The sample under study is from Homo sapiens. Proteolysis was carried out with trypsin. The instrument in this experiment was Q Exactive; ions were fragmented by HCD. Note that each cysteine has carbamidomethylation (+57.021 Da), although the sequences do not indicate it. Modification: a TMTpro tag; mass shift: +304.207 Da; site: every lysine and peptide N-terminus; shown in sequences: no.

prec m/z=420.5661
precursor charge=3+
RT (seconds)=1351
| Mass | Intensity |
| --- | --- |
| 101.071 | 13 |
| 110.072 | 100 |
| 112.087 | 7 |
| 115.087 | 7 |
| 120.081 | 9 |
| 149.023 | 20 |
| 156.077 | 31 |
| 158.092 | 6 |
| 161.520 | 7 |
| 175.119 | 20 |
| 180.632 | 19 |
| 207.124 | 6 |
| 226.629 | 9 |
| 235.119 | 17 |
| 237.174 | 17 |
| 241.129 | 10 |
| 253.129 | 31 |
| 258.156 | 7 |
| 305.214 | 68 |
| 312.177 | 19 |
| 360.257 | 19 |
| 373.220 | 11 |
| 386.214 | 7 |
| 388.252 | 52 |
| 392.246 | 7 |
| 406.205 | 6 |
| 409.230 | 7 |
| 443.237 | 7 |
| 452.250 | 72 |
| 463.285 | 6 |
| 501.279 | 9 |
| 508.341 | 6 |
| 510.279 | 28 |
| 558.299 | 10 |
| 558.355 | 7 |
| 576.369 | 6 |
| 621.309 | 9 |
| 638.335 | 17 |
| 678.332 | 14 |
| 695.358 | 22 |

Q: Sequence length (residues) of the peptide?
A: 8 amino acid residues.

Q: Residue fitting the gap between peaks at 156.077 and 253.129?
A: The difference is 97.052, which corresponds to proline (P), residue mass 97.053.

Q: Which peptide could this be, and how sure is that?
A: M[Oxidation]LGQTRPH 0.99

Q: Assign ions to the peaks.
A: imm. Q = 101.071, imm. H = 110.072, imm. R-NH3 = 112.087, y1 = 156.077, y2-H2O = 235.119, y2 = 253.129, int. TR = 258.156, whole tag = 305.214, int. QTR = 386.214, y3 = 409.230, int. GQTR = 443.237, b1 = 452.250, y4 = 510.279, b3-CH4SO = 558.355, y5-NH3 = 621.309, y5 = 638.335, y6-NH3 = 678.332, y6 = 695.358

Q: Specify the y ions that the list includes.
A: y1, y2, y3, y4, y5 and y6.